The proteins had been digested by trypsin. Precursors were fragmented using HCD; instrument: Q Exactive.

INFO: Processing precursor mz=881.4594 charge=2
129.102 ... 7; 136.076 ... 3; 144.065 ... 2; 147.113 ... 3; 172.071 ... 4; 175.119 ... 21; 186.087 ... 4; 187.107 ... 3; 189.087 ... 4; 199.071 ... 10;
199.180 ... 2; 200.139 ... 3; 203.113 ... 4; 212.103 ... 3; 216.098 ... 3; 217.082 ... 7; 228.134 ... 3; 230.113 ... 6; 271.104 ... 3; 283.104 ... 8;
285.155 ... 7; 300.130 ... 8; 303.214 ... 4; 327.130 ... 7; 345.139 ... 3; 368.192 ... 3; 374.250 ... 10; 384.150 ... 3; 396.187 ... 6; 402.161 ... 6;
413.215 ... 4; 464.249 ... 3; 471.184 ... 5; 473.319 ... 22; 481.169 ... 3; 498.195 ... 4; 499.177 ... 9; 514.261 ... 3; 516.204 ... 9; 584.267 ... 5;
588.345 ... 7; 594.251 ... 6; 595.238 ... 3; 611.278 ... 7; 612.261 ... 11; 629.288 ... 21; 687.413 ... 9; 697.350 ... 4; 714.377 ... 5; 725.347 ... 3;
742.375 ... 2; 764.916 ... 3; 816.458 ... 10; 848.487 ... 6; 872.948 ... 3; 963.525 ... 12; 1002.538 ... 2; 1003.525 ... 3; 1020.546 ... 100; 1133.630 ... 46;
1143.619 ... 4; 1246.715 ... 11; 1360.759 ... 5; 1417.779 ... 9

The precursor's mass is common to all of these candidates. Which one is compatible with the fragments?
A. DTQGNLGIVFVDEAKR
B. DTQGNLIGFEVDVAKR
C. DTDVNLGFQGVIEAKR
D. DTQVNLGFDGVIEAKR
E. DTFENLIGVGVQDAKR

Pick B, DTQGNLIGFEVDVAKR.

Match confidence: 99%
Fragment annotation: 175.119 -> y1, 303.214 -> y2, 374.250 -> y3, 473.319 -> y4, 588.345 -> y5, 687.413 -> y6, 816.458 -> y7, 963.525 -> y8, 1020.546 -> y9, 1133.630 -> y10, 1246.715 -> y11, 1360.759 -> y12, 1417.779 -> y13, 217.082 -> b2, 345.139 -> b3, 402.161 -> b4, 516.204 -> b5, 629.288 -> b6, 742.375 -> b7, 1002.538 -> y9-H2O, 1003.525 -> y9-NH3, 764.916 -> y14-NH3++, 199.071 -> b2-H2O, 327.130 -> b3-H2O, 384.150 -> b4-H2O, 498.195 -> b5-H2O, 499.177 -> b5-NH3, 611.278 -> b6-H2O, 612.261 -> b6-NH3, 725.347 -> b7-NH3, 189.087 -> a2, 714.377 -> a7, 872.948 -> precursor-NH3++, 172.071 -> internal-GN, 186.087 -> internal-QG, 200.139 -> internal-AK, 212.103 -> internal-TQ-H2O, 228.134 -> internal-NL, 230.113 -> internal-TQ, 285.155 -> internal-GNL, 300.130 -> internal-QGN, 413.215 -> internal-QGNL